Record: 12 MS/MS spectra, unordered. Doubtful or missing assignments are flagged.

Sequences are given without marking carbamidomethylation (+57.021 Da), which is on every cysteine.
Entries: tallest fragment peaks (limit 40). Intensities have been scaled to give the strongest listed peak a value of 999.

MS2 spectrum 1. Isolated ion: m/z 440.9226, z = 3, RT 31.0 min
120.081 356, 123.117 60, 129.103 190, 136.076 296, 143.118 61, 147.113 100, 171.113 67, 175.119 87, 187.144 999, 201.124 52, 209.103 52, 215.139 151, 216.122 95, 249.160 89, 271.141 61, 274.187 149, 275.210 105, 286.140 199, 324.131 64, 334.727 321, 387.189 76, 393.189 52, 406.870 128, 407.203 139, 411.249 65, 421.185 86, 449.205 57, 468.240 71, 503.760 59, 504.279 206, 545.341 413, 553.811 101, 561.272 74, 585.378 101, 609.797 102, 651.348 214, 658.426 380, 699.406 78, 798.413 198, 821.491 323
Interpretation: TLGDIYLGNVKK
Conf.: near certain, 99%
PTMs: none
Formula: C60H101N15O18
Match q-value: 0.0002
Stretches of unproven order: T1-L2, G3-D4, G8-V10
Assignments:
120.081 356 none, 123.117 60 none, 129.103 190 y1-H2O, 136.076 296 imm. Y, 143.118 61 internal-LG-CO, 147.113 100 y1, 171.113 67 internal-LG, 175.119 87 none, 187.144 999 a2, 201.124 52 none, 209.103 52 none, 215.139 151 b2, 216.122 95 none, 249.160 89 none, 271.141 61 internal-GNV, 274.187 149 none, 275.210 105 y2, 286.140 199 internal-LGD, 324.131 64 none, 334.727 321 none, 387.189 76 b4, 393.189 52 none, 406.870 128 none, 407.203 139 none, 411.249 65 y7(2+), 421.185 86 none, 449.205 57 internal-GDIY, 468.240 71 none, 503.760 59 none, 504.279 206 none, 545.341 413 y5, 553.811 101 y10(2+), 561.272 74 none, 585.378 101 none, 609.797 102 none, 651.348 214 none, 658.426 380 y6, 699.406 78 none, 798.413 198 none, 821.491 323 y7

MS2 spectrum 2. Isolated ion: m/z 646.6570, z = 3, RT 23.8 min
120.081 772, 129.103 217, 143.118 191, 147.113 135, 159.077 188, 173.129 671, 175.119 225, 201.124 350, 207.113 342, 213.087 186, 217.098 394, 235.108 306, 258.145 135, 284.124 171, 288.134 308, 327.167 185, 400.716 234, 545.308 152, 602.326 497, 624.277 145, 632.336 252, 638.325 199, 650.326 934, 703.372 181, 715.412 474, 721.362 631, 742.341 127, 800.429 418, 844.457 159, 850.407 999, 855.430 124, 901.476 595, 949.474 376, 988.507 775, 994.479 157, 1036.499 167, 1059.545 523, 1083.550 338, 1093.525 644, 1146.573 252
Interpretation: SAQPESAALPDAPASTAPTR
Conf.: very likely, 90%
PTMs: none
Formula: C81H132N24O31
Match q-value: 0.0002
Stretches of unproven order: S1-A2, Q3-A8, P10-A12, T16-T19
Assignments:
120.081 772 none, 129.103 217 none, 143.118 191 none, 147.113 135 none, 159.077 188 b2, 173.129 671 none, 175.119 225 y1, 201.124 350 none, 207.113 342 none, 213.087 186 none, 217.098 394 none, 235.108 306 none, 258.145 135 none, 284.124 171 none, 288.134 308 none, 327.167 185 none, 400.716 234 y8(2+), 545.308 152 y5, 602.326 497 none, 624.277 145 none, 632.336 252 y6, 638.325 199 none, 650.326 934 none, 703.372 181 y7, 715.412 474 none, 721.362 631 none, 742.341 127 b8, 800.429 418 y8, 844.457 159 none, 850.407 999 none, 855.430 124 b9, 901.476 595 none, 949.474 376 none, 988.507 775 none, 994.479 157 none, 1036.499 167 none, 1059.545 523 none, 1083.550 338 y11, 1093.525 644 none, 1146.573 252 none

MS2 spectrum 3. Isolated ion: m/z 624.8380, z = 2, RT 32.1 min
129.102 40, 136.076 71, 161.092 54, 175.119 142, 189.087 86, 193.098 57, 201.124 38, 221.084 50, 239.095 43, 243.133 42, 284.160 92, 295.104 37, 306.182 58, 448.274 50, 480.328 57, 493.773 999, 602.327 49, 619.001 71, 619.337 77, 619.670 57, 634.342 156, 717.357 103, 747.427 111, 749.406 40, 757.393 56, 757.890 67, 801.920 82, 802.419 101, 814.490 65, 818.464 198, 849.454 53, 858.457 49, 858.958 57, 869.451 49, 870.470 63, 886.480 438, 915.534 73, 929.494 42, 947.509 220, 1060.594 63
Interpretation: TSIEALGETSLK
Conf.: near certain, 99%
PTMs: none
Formula: C53H93N13O21
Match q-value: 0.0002
Stretches of unproven order: T1-S2, G7-E8, T9-K12
Assignments:
129.102 40 y1-H2O, 136.076 71 none, 161.092 54 a2, 175.119 142 none, 189.087 86 b2, 193.098 57 none, 201.124 38 none, 221.084 50 none, 239.095 43 none, 243.133 42 none, 284.160 92 b3-H2O, 295.104 37 none, 306.182 58 none, 448.274 50 y4, 480.328 57 none, 493.773 999 none, 602.327 49 none, 619.001 71 none, 619.337 77 none, 619.670 57 none, 634.342 156 y6, 717.357 103 none, 747.427 111 y7, 749.406 40 none, 757.393 56 none, 757.890 67 none, 801.920 82 none, 802.419 101 none, 814.490 65 none, 818.464 198 y8, 849.454 53 none, 858.457 49 none, 858.958 57 none, 869.451 49 none, 870.470 63 none, 886.480 438 none, 915.534 73 none, 929.494 42 y9-H2O, 947.509 220 y9, 1060.594 63 y10

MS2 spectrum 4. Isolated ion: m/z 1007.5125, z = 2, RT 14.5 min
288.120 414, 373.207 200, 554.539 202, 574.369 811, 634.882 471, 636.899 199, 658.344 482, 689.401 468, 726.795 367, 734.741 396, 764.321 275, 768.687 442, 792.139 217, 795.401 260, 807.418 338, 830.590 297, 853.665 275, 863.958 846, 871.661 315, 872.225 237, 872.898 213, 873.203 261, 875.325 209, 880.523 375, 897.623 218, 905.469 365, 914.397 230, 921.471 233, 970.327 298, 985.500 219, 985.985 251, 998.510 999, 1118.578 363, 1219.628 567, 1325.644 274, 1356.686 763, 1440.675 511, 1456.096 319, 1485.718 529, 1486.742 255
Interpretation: TADIKEHTNVTDDKGTLR
Conf.: near certain, 99%
PTMs: none
Formula: C83H140N26O32
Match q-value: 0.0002
Stretches of unproven order: T1-A2, N9-V10, T11-D12, K14-R18
Assignments:
288.120 414 b3, 373.207 200 none, 554.539 202 none, 574.369 811 y5, 634.882 471 none, 636.899 199 none, 658.344 482 b6, 689.401 468 y6, 726.795 367 none, 734.741 396 none, 764.321 275 none, 768.687 442 none, 792.139 217 none, 795.401 260 b7, 807.418 338 y14(2+), 830.590 297 none, 853.665 275 none, 863.958 846 y15(2+), 871.661 315 none, 872.225 237 none, 872.898 213 none, 873.203 261 none, 875.325 209 none, 880.523 375 none, 897.623 218 none, 905.469 365 y8, 914.397 230 none, 921.471 233 y16(2+), 970.327 298 none, 985.500 219 none, 985.985 251 none, 998.510 999 precursor-H2O(2+), 1118.578 363 y10, 1219.628 567 y11, 1325.644 274 b12, 1356.686 763 y12, 1440.675 511 b13, 1456.096 319 none, 1485.718 529 y13, 1486.742 255 none

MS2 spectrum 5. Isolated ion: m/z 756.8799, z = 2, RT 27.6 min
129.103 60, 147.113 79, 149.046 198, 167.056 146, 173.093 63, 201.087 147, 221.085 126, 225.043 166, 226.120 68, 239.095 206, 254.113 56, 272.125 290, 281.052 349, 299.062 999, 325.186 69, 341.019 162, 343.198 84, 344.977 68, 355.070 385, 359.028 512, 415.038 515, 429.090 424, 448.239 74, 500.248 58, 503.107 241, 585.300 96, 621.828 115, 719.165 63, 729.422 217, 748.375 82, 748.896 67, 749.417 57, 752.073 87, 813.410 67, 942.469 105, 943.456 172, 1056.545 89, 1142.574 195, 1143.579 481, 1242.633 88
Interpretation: EAAVSIELDHDSVK
Conf.: near certain, 99%
PTMs: none
Formula: C64H105N17O25
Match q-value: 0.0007
Stretches of unproven order: E1-A2, S5-E7, L8-D9, D11-V13
Assignments:
129.103 60 y1-H2O, 147.113 79 y1, 149.046 198 none, 167.056 146 none, 173.093 63 a2, 201.087 147 b2, 221.085 126 none, 225.043 166 none, 226.120 68 none, 239.095 206 none, 254.113 56 b3-H2O, 272.125 290 b3, 281.052 349 none, 299.062 999 none, 325.186 69 none, 341.019 162 none, 343.198 84 none, 344.977 68 none, 355.070 385 none, 359.028 512 none, 415.038 515 none, 429.090 424 none, 448.239 74 y4, 500.248 58 none, 503.107 241 none, 585.300 96 y5, 621.828 115 none, 719.165 63 none, 729.422 217 none, 748.375 82 precursor-NH3(2+), 748.896 67 none, 749.417 57 none, 752.073 87 none, 813.410 67 y7, 942.469 105 none, 943.456 172 none, 1056.545 89 none, 1142.574 195 y10, 1143.579 481 none, 1242.633 88 none

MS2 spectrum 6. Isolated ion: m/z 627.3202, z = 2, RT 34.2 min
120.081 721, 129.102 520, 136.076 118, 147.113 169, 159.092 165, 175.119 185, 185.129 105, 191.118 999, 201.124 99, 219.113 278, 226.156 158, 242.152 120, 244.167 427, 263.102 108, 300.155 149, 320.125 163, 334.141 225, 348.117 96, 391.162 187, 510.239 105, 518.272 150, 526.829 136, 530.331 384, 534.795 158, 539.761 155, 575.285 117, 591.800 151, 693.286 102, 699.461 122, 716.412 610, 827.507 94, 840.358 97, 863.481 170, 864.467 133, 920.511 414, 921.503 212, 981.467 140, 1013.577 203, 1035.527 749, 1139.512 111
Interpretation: AFDGFWGTKPK
Conf.: near certain, 99%
PTMs: none
Formula: C61H84N14O15
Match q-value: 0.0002
Stretches of unproven order: G7-K9
Assignments:
120.081 721 imm. F, 129.102 520 y1-H2O, 136.076 118 none, 147.113 169 y1, 159.092 165 imm. W, 175.119 185 none, 185.129 105 none, 191.118 999 a2, 201.124 99 none, 219.113 278 b2, 226.156 158 y2-H2O, 242.152 120 none, 244.167 427 y2, 263.102 108 internal-FD, 300.155 149 none, 320.125 163 internal-FDG, 334.141 225 b3, 348.117 96 none, 391.162 187 b4, 510.239 105 none, 518.272 150 y9(2+), 526.829 136 none, 530.331 384 y5, 534.795 158 none, 539.761 155 none, 575.285 117 none, 591.800 151 y10(2+), 693.286 102 none, 699.461 122 none, 716.412 610 y6, 827.507 94 none, 840.358 97 none, 863.481 170 y7, 864.467 133 none, 920.511 414 none, 921.503 212 none, 981.467 140 none, 1013.577 203 none, 1035.527 749 y9, 1139.512 111 none

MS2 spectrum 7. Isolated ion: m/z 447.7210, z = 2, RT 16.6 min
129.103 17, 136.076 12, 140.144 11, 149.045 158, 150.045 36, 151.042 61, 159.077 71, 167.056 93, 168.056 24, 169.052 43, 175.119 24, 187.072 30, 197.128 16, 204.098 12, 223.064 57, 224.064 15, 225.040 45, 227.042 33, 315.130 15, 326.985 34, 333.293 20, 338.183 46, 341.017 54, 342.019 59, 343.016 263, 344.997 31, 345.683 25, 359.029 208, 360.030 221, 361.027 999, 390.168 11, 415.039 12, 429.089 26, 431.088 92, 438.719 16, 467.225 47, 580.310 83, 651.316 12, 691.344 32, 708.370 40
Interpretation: DAQIEYR
Conf.: very likely, 90%
PTMs: none
Formula: C38H59N11O14
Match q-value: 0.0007
Stretches of unproven order: D1-A2
Assignments:
129.103 17 none, 136.076 12 imm. Y, 140.144 11 none, 149.045 158 none, 150.045 36 none, 151.042 61 none, 159.077 71 a2, 167.056 93 none, 168.056 24 none, 169.052 43 none, 175.119 24 y1, 187.072 30 b2, 197.128 16 none, 204.098 12 none, 223.064 57 none, 224.064 15 none, 225.040 45 none, 227.042 33 none, 315.130 15 b3, 326.985 34 none, 333.293 20 none, 338.183 46 y2, 341.017 54 none, 342.019 59 none, 343.016 263 none, 344.997 31 none, 345.683 25 y5-H2O(2+), 359.029 208 none, 360.030 221 none, 361.027 999 none, 390.168 11 none, 415.039 12 none, 429.089 26 none, 431.088 92 none, 438.719 16 precursor-H2O(2+), 467.225 47 y3, 580.310 83 y4, 651.316 12 none, 691.344 32 y5-NH3, 708.370 40 y5

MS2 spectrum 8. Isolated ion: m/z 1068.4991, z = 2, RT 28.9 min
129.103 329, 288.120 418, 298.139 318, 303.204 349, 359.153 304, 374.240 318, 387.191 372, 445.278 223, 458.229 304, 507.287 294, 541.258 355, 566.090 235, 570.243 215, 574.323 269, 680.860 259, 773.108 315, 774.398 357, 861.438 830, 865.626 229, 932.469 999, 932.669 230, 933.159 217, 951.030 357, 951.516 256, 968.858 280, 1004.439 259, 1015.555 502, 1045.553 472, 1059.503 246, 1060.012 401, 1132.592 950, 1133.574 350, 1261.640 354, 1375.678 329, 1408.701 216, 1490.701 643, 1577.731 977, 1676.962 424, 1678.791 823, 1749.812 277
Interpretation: VSEAATSDNESLASAEEAAGVK
Conf.: near certain, 99%
PTMs: none
Formula: C86H142N24O39
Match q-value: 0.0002
Stretches of unproven order: V1-A4, A15-E16, G20-K22
Assignments:
129.103 329 y1-H2O, 288.120 418 internal-SEA, 298.139 318 b3-H2O, 303.204 349 y3, 359.153 304 none, 374.240 318 y4, 387.191 372 b4, 445.278 223 y5, 458.229 304 b5, 507.287 294 none, 541.258 355 b6-H2O, 566.090 235 none, 570.243 215 none, 574.323 269 y6, 680.860 259 none, 773.108 315 none, 774.398 357 y8, 861.438 830 y9, 865.626 229 none, 932.469 999 y10, 932.669 230 none, 933.159 217 none, 951.030 357 none, 951.516 256 none, 968.858 280 none, 1004.439 259 none, 1015.555 502 none, 1045.553 472 y11, 1059.503 246 precursor-H2O(2+), 1060.012 401 precursor-H2O(2+) iso1, 1132.592 950 y12, 1133.574 350 none, 1261.640 354 y13, 1375.678 329 y14, 1408.701 216 none, 1490.701 643 y15, 1577.731 977 y16, 1676.962 424 none, 1678.791 823 y17, 1749.812 277 y18

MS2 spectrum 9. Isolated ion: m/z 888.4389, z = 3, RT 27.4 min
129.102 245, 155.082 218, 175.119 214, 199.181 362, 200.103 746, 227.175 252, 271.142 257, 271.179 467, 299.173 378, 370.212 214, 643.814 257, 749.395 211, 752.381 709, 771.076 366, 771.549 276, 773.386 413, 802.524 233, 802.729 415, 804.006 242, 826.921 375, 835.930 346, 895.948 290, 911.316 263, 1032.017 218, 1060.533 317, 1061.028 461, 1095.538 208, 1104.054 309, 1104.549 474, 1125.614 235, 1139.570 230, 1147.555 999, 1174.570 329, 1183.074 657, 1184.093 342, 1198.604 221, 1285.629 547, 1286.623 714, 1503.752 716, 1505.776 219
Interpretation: AGAVASSGSSVQSAPGSHYTLQLSSASR
Conf.: very likely, 90%
PTMs: none
Formula: C110H179N35O42
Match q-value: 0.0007
Stretches of unproven order: A1-A3, S9-A14, P15-S27
Assignments:
129.102 245 none, 155.082 218 internal-PG, 175.119 214 y1, 199.181 362 none, 200.103 746 b3, 227.175 252 none, 271.142 257 none, 271.179 467 a4, 299.173 378 b4, 370.212 214 b5, 643.814 257 none, 749.395 211 none, 752.381 709 y14(2+), 771.076 366 none, 771.549 276 none, 773.386 413 none, 802.524 233 none, 802.729 415 none, 804.006 242 none, 826.921 375 none, 835.930 346 none, 895.948 290 none, 911.316 263 none, 1032.017 218 y20(2+), 1060.533 317 y21(2+), 1061.028 461 y21(2+) iso1, 1095.538 208 y22-NH3(2+), 1104.054 309 y22(2+), 1104.549 474 y22(2+) iso1, 1125.614 235 none, 1139.570 230 none, 1147.555 999 y23(2+), 1174.570 329 y24-NH3(2+), 1183.074 657 y24(2+), 1184.093 342 none, 1198.604 221 none, 1285.629 547 none, 1286.623 714 none, 1503.752 716 y14, 1505.776 219 none

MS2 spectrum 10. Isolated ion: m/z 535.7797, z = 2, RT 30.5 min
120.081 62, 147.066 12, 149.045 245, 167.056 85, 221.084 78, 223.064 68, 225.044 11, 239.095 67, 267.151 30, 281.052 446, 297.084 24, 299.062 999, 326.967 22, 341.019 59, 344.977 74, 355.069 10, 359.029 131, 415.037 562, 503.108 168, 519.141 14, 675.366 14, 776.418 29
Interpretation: FFTSADIAAK
Conf.: toss-up, 60%
Assignments:
120.081 62 imm. F, 147.066 12 none, 149.045 245 none, 167.056 85 none, 221.084 78 none, 223.064 68 none, 225.044 11 none, 239.095 67 none, 267.151 30 a2, 281.052 446 none, 297.084 24 none, 299.062 999 none, 326.967 22 none, 341.019 59 none, 344.977 74 none, 355.069 10 none, 359.029 131 none, 415.037 562 none, 503.108 168 none, 519.141 14 none, 675.366 14 y7, 776.418 29 y8

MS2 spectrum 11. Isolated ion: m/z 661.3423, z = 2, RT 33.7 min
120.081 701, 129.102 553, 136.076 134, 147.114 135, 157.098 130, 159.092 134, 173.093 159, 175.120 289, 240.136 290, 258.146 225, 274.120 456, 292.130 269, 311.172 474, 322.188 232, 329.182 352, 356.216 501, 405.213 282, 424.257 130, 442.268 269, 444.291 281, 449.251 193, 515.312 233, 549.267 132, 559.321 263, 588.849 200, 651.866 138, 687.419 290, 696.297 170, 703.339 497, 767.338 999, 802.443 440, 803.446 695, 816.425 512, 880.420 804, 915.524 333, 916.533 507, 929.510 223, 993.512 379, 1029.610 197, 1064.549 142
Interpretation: GVTALIAM[Oxidation]TESGR
Conf.: near certain, 99%
PTMs: oxidation on M8
Formula: C54H96N16O20S
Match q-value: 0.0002
Stretches of unproven order: G1-V2, T9-G12
Assignments:
120.081 701 none, 129.102 553 a2, 136.076 134 none, 147.114 135 none, 157.098 130 b2, 159.092 134 none, 173.093 159 internal-TA, 175.120 289 y1, 240.136 290 b3-H2O, 258.146 225 b3, 274.120 456 none, 292.130 269 none, 311.172 474 b4-H2O, 322.188 232 none, 329.182 352 b4, 356.216 501 none, 405.213 282 none, 424.257 130 b5-H2O, 442.268 269 b5, 444.291 281 none, 449.251 193 none, 515.312 233 none, 549.267 132 y5, 559.321 263 none, 588.849 200 none, 651.866 138 none, 687.419 290 none, 696.297 170 y6, 703.339 497 y7-CH4SO, 767.338 999 y7, 802.443 440 none, 803.446 695 none, 816.425 512 y8-CH4SO, 880.420 804 y8, 915.524 333 none, 916.533 507 none, 929.510 223 y9-CH4SO, 993.512 379 y9, 1029.610 197 none, 1064.549 142 y10

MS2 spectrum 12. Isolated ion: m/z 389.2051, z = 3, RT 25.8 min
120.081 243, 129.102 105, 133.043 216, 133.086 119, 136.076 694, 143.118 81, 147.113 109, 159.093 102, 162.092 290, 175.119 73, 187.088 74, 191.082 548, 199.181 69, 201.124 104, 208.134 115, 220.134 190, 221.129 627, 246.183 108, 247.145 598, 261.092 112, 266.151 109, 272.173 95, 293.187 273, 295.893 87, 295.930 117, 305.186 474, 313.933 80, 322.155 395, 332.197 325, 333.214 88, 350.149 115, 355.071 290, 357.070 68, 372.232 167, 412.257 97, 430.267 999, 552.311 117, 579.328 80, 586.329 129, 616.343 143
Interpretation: VADFFGKEPR
Conf.: very likely, 90%
PTMs: none
Formula: C54H80N14O15
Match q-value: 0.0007
Stretches of unproven order: V1-F5, G6-E8
Assignments:
120.081 243 imm. F, 129.102 105 none, 133.043 216 none, 133.086 119 none, 136.076 694 none, 143.118 81 a2, 147.113 109 none, 159.093 102 none, 162.092 290 none, 175.119 73 y1, 187.088 74 none, 191.082 548 none, 199.181 69 none, 201.124 104 none, 208.134 115 none, 220.134 190 none, 221.129 627 none, 246.183 108 none, 247.145 598 none, 261.092 112 none, 266.151 109 none, 272.173 95 y2, 293.187 273 none, 295.893 87 none, 295.930 117 none, 305.186 474 none, 313.933 80 none, 322.155 395 none, 332.197 325 none, 333.214 88 none, 350.149 115 none, 355.071 290 none, 357.070 68 none, 372.232 167 none, 412.257 97 none, 430.267 999 none, 552.311 117 none, 579.328 80 none, 586.329 129 y5, 616.343 143 none

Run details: Proteolysis: trypsin. Acquisition details: instrument LTQ Orbitrap Elite, fragmentation HCD.